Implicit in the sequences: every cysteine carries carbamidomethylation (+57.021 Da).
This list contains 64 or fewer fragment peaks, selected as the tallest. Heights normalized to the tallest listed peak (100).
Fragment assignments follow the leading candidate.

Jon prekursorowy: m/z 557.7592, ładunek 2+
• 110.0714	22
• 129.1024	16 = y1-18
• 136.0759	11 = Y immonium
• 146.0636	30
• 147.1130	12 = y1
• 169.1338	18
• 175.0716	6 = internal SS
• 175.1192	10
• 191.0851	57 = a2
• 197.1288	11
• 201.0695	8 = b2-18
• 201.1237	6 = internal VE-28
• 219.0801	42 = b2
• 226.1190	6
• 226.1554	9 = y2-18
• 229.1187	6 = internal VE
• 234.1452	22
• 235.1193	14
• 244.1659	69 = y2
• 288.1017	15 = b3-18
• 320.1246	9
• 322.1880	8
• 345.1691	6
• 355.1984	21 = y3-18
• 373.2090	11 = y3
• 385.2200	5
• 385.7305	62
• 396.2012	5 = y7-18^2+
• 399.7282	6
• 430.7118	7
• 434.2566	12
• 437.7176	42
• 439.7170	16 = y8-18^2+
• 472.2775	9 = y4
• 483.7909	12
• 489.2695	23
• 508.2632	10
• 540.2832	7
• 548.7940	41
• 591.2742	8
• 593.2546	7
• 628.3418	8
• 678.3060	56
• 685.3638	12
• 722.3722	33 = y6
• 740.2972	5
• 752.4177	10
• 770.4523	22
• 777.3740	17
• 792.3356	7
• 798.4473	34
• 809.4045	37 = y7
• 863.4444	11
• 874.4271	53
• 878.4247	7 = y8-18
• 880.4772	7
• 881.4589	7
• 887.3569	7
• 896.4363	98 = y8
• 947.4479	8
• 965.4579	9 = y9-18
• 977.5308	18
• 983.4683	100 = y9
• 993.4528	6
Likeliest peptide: MSSSYSVEPK (99%)
PTMs: none | Intensity explained: 47% | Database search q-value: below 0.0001 | Protein match: Nucleoporin NDC1 (Ndc1, A0A8C2N207) | Species: Cricetulus griseus | Neutral mass: 1113.504 Da
Probably co-isolated: RLDKDGIPVSSEAER/3 at m/z 557.96, with y1 (175.1192) | b3 (385.2200) | y5 (591.2742) | b5 (628.3418) | y6 (678.3060) | b6 (685.3638) | y7 (777.3740) | b7 (798.4473) | y8 (874.4271)

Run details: Taxon: Cricetulus griseus. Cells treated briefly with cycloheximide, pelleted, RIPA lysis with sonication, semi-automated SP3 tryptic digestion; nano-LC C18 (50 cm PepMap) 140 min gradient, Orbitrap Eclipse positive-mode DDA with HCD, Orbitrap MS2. Experimental condition: strain: CHO-K1GS (non-antibody producing); material: cell pellet; medium: CD FortiCHO with 4 mM L-glutamine; treatment: cycloheximide before harvest; dose: 100 µg/ml for 5 min; time: 96 h (exponential phase). Cleavage enzyme: trypsin. Which instrument and fragmentation? Orbitrap Eclipse and HCD.